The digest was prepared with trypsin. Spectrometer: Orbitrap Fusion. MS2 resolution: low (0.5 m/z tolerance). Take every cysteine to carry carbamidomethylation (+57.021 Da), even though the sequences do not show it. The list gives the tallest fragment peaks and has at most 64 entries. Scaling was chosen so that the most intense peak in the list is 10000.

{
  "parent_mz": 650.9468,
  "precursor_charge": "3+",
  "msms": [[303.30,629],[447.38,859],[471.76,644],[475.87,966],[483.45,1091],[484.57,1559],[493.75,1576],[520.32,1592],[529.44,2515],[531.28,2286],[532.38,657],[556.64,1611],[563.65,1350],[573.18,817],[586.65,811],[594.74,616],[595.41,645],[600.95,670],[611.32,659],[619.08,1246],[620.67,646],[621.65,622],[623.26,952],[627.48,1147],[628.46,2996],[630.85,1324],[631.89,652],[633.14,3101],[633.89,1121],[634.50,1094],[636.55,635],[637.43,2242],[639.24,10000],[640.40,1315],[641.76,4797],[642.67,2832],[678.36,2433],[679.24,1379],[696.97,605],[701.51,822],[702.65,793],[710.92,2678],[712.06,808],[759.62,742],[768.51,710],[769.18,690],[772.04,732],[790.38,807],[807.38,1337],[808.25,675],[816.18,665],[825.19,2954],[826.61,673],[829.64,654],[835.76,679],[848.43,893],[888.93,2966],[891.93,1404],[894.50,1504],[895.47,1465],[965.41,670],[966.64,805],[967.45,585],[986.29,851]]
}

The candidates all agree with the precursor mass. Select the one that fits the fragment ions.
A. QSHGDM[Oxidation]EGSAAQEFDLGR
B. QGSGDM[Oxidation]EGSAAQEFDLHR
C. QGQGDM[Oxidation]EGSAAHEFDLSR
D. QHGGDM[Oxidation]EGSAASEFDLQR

It is D, QHGGDM[Oxidation]EGSAASEFDLQR.

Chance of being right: 0.99
Ion assignments: y2 (303.30), y8²⁺ (483.45), b10²⁺ (493.75), b11-H2O²⁺ (520.32), b11²⁺ (529.44), y4 (531.28), y4 M+1 (532.38), b12²⁺ (573.18), b13²⁺ (637.43), y5 (678.36), y5 M+1 (679.24), b14²⁺ (710.92), b15²⁺ (768.51), y6-NH3 (790.38), y6 (807.38), y6 M+1 (808.25), b17²⁺ (888.93), y7 (894.50), y8 (965.41), b10 (986.29)